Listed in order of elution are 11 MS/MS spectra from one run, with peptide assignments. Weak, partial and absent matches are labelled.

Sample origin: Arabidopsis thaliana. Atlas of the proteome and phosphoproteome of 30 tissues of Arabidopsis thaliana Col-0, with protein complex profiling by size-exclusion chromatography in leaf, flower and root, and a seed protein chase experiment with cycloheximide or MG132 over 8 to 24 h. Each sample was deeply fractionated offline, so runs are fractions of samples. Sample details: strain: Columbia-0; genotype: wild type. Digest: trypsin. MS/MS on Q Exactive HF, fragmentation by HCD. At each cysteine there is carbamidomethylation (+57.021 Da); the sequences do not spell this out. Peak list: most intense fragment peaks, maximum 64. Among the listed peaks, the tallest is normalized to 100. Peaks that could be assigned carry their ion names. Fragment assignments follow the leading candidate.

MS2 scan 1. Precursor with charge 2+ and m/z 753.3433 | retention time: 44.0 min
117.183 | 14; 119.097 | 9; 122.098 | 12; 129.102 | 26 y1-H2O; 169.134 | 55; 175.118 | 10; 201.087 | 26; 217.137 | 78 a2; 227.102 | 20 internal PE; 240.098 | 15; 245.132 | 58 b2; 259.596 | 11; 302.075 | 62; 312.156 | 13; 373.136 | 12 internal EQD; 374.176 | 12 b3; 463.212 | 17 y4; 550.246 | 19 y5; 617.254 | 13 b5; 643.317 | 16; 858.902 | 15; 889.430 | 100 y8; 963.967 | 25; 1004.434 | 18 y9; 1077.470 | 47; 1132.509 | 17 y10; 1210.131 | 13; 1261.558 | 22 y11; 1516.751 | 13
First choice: LMEQDPELSSNN[Deamidated]K
Assignment confidence: 0.50
Not ruled out: LMEQDPELSSN[Deamidated]NK (0.25); IMEQDPELSSN[Deamidated]NK (0.25)

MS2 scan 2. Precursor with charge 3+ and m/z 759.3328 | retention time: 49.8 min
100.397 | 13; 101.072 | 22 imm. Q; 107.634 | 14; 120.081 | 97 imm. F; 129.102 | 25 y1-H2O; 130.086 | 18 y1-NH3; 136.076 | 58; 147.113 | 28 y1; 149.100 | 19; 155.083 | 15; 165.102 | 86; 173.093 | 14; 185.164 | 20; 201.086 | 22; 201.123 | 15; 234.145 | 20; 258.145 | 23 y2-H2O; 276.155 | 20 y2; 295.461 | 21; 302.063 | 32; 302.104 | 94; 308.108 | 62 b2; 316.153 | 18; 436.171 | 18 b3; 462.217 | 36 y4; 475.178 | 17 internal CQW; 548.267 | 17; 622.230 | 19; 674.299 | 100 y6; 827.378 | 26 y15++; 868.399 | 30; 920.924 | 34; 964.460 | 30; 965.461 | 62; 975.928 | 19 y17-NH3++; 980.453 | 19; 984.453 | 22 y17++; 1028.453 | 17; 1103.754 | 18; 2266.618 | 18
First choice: FCQWCGGPTKHEIPDGEEK with an M+1 precursor
Assignment confidence: 0.90
Intensity explained: 42%

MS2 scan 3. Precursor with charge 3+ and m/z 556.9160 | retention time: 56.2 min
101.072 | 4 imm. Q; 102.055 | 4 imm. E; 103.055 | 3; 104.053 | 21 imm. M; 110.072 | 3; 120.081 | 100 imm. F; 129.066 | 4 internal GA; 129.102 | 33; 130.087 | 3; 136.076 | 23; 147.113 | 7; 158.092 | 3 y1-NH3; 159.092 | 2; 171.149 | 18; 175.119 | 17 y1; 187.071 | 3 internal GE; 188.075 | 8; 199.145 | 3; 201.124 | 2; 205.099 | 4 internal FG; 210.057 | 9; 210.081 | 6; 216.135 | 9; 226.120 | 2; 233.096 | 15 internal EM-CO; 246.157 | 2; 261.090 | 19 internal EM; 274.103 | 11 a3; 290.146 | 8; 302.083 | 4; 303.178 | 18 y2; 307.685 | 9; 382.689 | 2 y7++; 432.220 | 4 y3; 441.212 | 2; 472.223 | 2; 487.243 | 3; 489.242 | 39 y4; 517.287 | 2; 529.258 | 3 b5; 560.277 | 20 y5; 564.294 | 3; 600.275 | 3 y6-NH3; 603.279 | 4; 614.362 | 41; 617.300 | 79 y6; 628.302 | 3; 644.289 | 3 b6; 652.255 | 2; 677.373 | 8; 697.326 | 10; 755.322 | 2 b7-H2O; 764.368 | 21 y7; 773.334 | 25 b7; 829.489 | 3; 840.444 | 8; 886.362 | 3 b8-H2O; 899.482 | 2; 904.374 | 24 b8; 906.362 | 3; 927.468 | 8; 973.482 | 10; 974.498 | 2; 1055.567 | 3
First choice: DGEKVDEMFGAGEQR with an M+1 precursor
Assignment confidence: 0.99
Intensity explained: 62%

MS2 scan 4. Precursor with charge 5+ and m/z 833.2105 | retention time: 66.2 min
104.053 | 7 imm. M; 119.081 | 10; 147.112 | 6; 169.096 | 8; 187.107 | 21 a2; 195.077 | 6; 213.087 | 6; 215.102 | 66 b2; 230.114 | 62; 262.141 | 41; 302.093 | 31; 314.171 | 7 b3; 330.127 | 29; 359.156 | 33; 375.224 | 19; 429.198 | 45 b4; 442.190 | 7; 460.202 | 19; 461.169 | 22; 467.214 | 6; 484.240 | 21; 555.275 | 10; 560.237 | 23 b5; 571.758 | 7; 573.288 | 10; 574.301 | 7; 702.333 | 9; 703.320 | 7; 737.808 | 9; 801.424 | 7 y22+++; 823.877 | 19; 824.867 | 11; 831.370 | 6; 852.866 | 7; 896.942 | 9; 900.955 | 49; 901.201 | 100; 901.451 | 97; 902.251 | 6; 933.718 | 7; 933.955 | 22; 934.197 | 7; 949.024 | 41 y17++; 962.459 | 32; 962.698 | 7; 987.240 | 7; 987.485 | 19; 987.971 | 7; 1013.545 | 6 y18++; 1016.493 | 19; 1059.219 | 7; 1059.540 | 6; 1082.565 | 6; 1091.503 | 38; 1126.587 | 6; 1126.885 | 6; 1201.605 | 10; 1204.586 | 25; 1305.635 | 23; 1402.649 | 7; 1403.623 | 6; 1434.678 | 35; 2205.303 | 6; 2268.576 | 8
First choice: VDVDMPEAEGTGDEGKQPAAHEPESQVTTSVRPVQTLVR with an M+2 precursor
Assignment confidence: 0.60

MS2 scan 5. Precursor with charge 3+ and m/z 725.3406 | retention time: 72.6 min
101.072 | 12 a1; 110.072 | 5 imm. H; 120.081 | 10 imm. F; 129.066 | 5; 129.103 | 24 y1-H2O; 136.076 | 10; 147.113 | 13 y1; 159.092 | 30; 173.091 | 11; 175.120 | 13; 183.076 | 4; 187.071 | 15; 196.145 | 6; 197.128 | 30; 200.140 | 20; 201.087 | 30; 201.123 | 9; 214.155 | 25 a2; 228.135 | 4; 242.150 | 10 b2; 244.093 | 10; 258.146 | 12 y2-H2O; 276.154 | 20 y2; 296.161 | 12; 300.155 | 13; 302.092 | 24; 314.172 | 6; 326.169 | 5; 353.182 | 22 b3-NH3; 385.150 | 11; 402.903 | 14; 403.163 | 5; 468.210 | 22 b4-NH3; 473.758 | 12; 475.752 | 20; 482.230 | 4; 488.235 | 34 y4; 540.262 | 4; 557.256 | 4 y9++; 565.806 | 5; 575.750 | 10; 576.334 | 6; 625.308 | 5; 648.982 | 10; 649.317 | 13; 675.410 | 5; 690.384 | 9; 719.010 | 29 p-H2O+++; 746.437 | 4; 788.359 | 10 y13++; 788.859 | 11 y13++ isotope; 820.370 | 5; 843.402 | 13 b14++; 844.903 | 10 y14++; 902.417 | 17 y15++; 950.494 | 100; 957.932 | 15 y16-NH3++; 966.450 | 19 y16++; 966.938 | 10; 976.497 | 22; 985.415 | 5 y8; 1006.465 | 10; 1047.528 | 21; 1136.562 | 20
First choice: QIQDLESVFKECAHPDEK with an M+1 precursor
Assignment confidence: 0.50
Not ruled out: QIQ[Deamidated]DLESVFKECAHPDEK (0.25); Q[Deamidated]IQDLESVFKECAHPDEK (0.15)
The extra dalton could be deamidation or an isotope peak.

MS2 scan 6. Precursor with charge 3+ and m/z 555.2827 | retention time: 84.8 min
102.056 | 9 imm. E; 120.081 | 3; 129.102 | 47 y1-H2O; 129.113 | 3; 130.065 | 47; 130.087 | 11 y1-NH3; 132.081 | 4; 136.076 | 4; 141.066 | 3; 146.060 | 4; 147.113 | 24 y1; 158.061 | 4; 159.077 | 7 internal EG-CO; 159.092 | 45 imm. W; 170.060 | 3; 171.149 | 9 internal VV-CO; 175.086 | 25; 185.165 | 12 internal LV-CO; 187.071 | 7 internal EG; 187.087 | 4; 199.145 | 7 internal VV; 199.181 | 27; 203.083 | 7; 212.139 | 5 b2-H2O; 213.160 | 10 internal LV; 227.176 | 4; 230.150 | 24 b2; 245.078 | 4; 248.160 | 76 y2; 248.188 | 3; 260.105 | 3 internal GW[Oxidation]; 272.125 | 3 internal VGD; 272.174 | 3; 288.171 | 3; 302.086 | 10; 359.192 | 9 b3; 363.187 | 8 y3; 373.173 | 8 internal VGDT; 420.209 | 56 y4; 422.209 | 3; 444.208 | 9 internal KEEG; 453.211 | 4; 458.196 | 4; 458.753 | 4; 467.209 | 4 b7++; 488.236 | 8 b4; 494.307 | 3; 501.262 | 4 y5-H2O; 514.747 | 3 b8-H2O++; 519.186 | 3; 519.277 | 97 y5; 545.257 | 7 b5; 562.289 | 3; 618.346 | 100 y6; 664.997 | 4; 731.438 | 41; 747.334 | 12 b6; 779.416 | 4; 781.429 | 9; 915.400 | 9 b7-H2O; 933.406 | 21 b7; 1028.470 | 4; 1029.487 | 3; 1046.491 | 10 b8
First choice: TKEEGW[Oxidation]WLVVGDTK
Assignment confidence: 0.75

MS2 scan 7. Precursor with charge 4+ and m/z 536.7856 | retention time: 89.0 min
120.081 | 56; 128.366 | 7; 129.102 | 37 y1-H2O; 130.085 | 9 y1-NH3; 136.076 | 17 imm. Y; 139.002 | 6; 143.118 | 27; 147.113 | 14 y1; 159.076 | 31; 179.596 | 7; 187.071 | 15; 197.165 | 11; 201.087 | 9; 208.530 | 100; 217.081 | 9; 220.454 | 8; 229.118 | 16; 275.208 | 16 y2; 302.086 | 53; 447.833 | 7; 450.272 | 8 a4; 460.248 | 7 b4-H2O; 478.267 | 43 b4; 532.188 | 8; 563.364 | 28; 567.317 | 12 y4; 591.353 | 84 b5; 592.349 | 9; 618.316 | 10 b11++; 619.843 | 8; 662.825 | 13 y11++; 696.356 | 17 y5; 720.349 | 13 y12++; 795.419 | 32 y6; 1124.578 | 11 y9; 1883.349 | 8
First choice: KVSYLLDAEDTIVEYEKK with an M+1 precursor
Assignment confidence: 0.99
Intensity explained: 45%

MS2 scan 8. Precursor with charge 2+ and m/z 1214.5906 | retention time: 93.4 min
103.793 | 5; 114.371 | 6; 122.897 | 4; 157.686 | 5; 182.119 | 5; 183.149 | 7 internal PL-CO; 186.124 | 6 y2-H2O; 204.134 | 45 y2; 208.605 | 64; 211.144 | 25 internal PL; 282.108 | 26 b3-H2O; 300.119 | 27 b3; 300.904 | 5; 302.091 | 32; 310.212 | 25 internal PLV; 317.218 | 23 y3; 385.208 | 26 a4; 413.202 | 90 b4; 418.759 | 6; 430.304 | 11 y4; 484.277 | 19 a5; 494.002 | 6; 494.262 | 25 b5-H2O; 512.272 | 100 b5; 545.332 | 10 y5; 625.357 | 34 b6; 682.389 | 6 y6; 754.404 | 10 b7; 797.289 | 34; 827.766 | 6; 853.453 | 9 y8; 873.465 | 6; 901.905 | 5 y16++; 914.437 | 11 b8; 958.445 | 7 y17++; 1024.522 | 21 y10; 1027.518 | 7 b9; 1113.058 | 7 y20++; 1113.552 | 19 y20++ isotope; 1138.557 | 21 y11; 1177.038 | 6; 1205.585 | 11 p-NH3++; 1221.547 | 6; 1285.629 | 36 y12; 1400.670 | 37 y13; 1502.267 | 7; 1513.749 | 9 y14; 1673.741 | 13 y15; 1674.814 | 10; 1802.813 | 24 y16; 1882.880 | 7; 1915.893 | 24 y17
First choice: DSPLVIECLDFNGNGNHDLIGK with an M+1 precursor
Assignment confidence: 0.99
Intensity explained: 78%

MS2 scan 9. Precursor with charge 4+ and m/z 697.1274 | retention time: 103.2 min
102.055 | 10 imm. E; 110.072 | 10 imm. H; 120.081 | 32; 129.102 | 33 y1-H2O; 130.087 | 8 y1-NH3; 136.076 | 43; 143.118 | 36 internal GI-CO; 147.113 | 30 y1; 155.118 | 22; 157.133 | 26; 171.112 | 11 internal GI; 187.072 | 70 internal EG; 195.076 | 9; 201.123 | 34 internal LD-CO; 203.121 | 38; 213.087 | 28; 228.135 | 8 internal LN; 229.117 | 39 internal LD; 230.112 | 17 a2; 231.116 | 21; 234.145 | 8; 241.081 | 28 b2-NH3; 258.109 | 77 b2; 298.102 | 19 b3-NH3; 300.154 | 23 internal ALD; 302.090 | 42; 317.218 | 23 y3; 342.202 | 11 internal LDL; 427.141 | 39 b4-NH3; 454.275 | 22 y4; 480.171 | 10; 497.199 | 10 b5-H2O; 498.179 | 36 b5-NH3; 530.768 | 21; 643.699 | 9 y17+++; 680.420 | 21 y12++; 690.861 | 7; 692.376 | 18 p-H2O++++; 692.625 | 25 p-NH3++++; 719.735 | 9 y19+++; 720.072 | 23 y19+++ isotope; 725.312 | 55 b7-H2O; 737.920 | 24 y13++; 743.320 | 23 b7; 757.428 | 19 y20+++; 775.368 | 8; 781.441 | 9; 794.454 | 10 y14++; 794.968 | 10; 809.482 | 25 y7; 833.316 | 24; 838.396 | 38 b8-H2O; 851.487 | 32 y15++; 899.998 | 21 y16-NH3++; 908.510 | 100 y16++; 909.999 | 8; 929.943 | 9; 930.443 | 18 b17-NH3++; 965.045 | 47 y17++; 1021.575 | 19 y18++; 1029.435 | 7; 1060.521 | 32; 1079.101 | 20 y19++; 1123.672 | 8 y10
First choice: QEGEALDLLNNLDHVSKVELLHGIK with an M+1 precursor
Assignment confidence: 0.99
Intensity explained: 74%

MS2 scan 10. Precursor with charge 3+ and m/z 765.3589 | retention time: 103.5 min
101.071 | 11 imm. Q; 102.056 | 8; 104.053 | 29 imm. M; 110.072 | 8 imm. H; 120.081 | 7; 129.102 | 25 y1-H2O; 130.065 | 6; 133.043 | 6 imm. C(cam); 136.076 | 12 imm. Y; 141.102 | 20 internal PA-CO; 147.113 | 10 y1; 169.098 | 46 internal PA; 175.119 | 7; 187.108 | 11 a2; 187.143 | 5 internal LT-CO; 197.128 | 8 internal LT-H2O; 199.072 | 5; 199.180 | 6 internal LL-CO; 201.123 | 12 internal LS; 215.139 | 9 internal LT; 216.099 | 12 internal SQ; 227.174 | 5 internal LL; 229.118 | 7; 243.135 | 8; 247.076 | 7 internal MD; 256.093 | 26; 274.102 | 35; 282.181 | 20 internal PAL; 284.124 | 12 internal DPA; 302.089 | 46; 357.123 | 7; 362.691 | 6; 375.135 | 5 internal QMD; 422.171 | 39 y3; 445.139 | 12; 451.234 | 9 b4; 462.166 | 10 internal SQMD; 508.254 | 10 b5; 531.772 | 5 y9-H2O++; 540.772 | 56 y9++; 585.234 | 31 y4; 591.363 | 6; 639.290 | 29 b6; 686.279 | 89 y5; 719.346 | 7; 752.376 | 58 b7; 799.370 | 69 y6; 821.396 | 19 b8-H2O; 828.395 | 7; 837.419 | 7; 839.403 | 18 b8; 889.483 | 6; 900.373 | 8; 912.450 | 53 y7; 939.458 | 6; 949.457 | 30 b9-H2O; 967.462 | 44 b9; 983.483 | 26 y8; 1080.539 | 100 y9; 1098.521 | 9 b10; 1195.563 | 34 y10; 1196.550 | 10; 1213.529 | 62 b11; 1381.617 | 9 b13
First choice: DVVHGMLSQMDPALLTYCDK with an M+1 precursor
Assignment confidence: 0.99
Intensity explained: 82%

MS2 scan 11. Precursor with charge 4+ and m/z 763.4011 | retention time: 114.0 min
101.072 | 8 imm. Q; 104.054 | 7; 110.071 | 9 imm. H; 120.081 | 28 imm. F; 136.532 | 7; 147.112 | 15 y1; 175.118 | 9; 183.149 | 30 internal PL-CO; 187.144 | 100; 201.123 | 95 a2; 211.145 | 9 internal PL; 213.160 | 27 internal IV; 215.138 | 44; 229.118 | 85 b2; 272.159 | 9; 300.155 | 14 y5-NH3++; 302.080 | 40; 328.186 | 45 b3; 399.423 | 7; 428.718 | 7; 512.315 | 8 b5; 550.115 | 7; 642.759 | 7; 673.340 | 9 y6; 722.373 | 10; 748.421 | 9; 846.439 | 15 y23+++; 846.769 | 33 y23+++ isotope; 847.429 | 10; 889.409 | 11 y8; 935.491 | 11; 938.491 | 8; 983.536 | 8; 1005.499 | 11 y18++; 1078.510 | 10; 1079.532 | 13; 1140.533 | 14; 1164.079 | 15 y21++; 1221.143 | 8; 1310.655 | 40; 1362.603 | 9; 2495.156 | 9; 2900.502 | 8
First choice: DIVLAPLGLFPRPWPSTADISEGGQFHK with an M+2 precursor
Assignment confidence: 0.90
Intensity explained: 53%